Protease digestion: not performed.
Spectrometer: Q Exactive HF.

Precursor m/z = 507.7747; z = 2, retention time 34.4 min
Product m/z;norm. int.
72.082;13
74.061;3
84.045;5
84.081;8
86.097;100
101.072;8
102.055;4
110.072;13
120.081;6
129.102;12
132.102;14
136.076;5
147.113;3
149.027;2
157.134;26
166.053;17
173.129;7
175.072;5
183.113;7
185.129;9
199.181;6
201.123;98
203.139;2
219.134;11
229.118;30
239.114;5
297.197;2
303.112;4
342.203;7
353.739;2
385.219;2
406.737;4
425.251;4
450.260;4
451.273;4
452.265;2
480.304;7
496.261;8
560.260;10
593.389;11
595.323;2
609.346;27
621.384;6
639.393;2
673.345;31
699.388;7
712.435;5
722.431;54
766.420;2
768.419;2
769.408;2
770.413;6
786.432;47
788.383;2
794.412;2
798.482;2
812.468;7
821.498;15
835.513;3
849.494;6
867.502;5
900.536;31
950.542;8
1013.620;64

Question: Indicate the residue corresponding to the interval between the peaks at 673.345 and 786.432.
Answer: The separation is 113.087, consistent with leucine or isoleucine (L/I) at residue mass 113.084.

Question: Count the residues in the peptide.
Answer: 8 residues.

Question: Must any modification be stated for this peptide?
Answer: Yes, this peptide has oxidation on M8.

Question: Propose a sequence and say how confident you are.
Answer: DLLIRTHM[Oxidation] (0.99)

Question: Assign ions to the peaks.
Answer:
166.053  y1
303.112  y2
560.260  y4
673.345  y5
786.432  y6
450.260  y7^2
229.118  b2
342.203  b3
712.435  b6
849.494  b7
425.251  b7^2
102.055  y1-64
239.114  y2-64
496.261  y4-64
609.346  y5-64
722.431  y6-64
768.419  y6-18
769.408  y6-17
835.513  y7-64
201.123  a2
821.498  a7
74.061  imm(T)
86.097  imm(L/I)
110.072  imm(H)

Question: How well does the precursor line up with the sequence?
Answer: m/z calculated: 507.7737. Resulting error: +2.0 ppm.